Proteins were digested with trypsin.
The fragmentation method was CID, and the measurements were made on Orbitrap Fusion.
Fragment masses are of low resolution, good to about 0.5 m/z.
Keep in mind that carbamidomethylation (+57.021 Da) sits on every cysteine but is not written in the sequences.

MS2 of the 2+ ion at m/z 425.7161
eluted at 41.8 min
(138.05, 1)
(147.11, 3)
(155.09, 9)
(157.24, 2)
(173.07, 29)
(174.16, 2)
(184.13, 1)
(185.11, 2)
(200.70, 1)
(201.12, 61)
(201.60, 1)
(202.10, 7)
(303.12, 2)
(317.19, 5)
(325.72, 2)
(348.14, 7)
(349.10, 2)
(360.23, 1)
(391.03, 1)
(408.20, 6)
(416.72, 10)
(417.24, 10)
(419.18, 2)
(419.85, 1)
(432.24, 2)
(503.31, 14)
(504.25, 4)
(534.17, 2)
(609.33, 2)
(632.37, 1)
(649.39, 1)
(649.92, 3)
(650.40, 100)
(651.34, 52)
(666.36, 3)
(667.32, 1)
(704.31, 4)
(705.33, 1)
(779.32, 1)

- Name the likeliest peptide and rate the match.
  AEFADGIK (prob. 99%)

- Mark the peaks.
  y(1)+ 147.11 | a(2)+ 173.07 | b(2)+ 201.12 | y(3)+ 317.19 | y(6)++ 325.72 | b(3)+ 348.14 | parent-H2O++ 416.72 | y(4)+ 432.24 | y(5)+ 503.31 | y(5)+ isotope 504.25 | y(6)+ 650.40 | y(6)+ isotope 651.34 | b(7)+ 704.31 | b(7)+ isotope 705.33

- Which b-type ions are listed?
  b2, b3 and b7.